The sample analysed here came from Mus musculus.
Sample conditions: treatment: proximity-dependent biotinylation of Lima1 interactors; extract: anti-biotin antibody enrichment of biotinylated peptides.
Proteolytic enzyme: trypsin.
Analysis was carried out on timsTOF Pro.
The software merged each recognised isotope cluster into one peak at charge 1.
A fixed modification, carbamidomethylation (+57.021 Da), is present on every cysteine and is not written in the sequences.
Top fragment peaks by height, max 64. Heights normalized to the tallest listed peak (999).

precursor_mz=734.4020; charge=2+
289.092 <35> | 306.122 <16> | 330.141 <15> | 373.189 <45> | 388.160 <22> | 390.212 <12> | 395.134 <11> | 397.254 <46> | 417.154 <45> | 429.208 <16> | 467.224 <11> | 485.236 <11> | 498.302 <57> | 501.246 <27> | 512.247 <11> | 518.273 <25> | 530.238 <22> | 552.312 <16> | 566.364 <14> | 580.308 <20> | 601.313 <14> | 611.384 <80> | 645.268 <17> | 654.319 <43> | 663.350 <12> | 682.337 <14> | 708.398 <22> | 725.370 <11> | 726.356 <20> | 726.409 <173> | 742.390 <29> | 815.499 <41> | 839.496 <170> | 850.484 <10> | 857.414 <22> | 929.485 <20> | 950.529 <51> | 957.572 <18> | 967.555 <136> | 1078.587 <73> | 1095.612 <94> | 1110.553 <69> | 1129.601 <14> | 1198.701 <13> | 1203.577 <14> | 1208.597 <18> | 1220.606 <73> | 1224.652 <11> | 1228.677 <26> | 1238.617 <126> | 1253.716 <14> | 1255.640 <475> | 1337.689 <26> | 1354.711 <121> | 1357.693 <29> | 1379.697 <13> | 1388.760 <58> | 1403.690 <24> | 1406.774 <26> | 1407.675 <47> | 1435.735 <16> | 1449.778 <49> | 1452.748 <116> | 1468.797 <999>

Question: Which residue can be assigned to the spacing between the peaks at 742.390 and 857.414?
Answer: The peaks are 115.024 apart, matching aspartate (D) with residue mass 115.027.

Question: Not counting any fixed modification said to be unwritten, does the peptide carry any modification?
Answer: None.

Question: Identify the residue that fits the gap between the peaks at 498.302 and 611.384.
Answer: The spacing of 113.082 matches leucine or isoleucine (L/I), whose residue mass is 113.084.

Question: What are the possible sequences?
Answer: IVCQQLDLTHLK
Certainty: very high

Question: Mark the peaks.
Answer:
373.189  b3
388.160  int. VCQ
397.254  y3
417.154  int. CQQ
467.224  int. DLTH
485.236  int. QQLD
498.302  y4
501.246  b4
530.238  int. CQQL
611.384  y5
708.398  y6-H2O
726.409  y6
742.390  b6
839.496  y7
857.414  b7
950.529  y8-NH3
967.555  y8
1078.587  y9-NH3
1095.612  y9
1208.597  b10
1238.617  y10-NH3
1255.640  y10
1337.689  y11-NH3
1354.711  y11

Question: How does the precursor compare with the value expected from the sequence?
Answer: Theoretical m/z 734.4030; mass error -1.4 ppm.